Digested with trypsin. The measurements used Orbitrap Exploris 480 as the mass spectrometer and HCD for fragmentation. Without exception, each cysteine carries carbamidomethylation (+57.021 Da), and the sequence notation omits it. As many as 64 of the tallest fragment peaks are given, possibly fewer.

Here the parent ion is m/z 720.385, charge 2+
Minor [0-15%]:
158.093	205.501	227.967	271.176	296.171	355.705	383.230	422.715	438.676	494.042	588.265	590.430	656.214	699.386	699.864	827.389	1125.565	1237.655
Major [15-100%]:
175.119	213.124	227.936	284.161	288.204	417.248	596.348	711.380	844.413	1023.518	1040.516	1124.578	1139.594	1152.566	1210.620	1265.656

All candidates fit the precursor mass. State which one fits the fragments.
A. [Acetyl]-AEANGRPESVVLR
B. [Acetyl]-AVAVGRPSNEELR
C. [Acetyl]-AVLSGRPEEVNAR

Answer: B
Matching the b and y ions to the spectrum gives 4 for A, 12 for B and 3 for C.

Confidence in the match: 0.99
Peaks accounted for: y1-NH3 at 158.093, y1 at 175.119, b2 at 213.124, y2-NH3 at 271.176, b3 at 284.161, y2 at 288.204, b4 at 383.230, y3 at 417.248, y7 2+ at 422.715, b6 at 596.348, parent-H2O 2+ at 711.380, y7-NH3 at 827.389, y7 at 844.413, b10 at 1023.518, y9-NH3 at 1040.516, a11 at 1124.578, y10-NH3 at 1139.594, b11 at 1152.566, y11-NH3 at 1210.620, a12 at 1237.655, b12 at 1265.656